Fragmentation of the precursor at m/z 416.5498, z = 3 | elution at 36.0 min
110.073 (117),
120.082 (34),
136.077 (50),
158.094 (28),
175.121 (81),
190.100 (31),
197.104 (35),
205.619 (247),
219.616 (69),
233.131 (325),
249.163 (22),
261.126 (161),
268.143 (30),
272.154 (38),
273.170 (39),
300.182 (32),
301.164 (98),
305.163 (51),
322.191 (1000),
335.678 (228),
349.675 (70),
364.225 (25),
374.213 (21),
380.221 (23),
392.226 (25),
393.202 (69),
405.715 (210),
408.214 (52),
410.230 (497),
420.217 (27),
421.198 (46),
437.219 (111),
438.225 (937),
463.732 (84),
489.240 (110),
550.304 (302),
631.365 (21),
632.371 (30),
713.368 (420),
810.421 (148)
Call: RGSHPYIDFR, 0.99
PTMs: none
Formula: C56H82N18O15
Precursor error: +5.5 ppm
Bonds covered: 7 of 9
Source protein: High affinity 3',5'-cyclic-AMP phosphodiesterase 7A (PDE7A, Q13946)
Residues: 82-91
Organism: Homo sapiens
Assignments: y1 = 175.12 | y2 = 322.19 | y3 = 437.22 | y4 = 550.30 | y5 = 713.37 | y6 = 810.42 | y6²⁺ = 405.72 | b3 = 301.16 | b4 = 438.23 | b4²⁺ = 219.62 | b5²⁺ = 268.14 | b6²⁺ = 349.68 | b8²⁺ = 463.73 | y1-NH3 = 158.09 | y2-NH3 = 305.16 | b2-NH3 = 197.10 | b4-H2O = 420.22 | b4-NH3 = 421.20 | a3 = 273.17 | a4 = 410.23 | internal PY-CO = 233.13 | internal PY = 261.13 | internal PYI = 374.21 | internal PYID = 489.24 | immonium H = 110.07 | immonium F = 120.08 | immonium Y = 136.08

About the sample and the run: The sample was obtained from Homo sapiens. enzyme=trypsin. Peptide fragmentation: HCD.